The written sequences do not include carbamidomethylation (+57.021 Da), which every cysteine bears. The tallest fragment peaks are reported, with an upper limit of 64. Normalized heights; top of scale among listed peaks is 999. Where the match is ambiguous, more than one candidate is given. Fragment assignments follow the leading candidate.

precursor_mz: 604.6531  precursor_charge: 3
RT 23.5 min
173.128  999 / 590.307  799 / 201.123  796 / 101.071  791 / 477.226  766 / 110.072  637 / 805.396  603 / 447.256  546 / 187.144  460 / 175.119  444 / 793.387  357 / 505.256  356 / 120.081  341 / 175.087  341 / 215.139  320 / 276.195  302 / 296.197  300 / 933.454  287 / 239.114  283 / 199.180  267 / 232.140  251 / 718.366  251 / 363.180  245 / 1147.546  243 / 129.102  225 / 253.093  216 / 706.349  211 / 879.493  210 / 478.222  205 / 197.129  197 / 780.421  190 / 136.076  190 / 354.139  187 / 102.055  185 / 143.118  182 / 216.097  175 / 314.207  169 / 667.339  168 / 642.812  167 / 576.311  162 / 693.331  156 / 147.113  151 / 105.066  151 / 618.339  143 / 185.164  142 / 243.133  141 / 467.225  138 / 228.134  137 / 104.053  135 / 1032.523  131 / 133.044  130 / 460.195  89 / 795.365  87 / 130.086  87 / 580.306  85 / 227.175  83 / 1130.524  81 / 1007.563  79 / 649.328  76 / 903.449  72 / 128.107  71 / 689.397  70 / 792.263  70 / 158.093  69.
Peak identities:
y1 175.12
y2 232.14
y3 363.18
y4 477.23
y4(2+) 239.11
y5 590.31
y6 718.37
y7 805.40
y8 933.45
y9 1032.52
y10 1147.55
y11(2+) 642.81
y12(2+) 693.33
b2 201.12
b3 314.21
b7 780.42
b8 879.49
y1-NH3 158.09
y4-NH3 460.20
y10-NH3 1130.52
b3-H2O 296.20
a2 173.13
int. LT-CO 187.14
int. LT-H2O 197.13
int. IL-CO 199.18
int. LT 215.14
int. QS 216.10
int. IL 227.18
int. VQ 228.13
int. HD 253.09
int. THD 354.14
int. LTHD 467.23
Q immonium 101.07
M immonium 104.05
H immonium 110.07
Interpretation: LSILTHDVQSQLNMGR 99%
PTMs: none
Calculated mass: 1810.9360 Da
Precursor error: +0.8 ppm
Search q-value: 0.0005
Organism: Homo sapiens
Precursor neutral mass: 1810.937 Da
Stretches of unproven order: L1-S2

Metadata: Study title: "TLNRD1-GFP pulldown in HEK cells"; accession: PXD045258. Taxonomy: Homo sapiens. Experimental condition: strain: HEK293T; material: cell lysate; genotype: transient expression of GFP-TLNRD1; treatment: GFP-TLNRD1 bait; medium: DMEM with 10% fetal bovine serum; extract: GFP-Trap pulldown. The proteins had been digested by trypsin. Mass spectrometer: Orbitrap Fusion Lumos. Fragmentation method: HCD.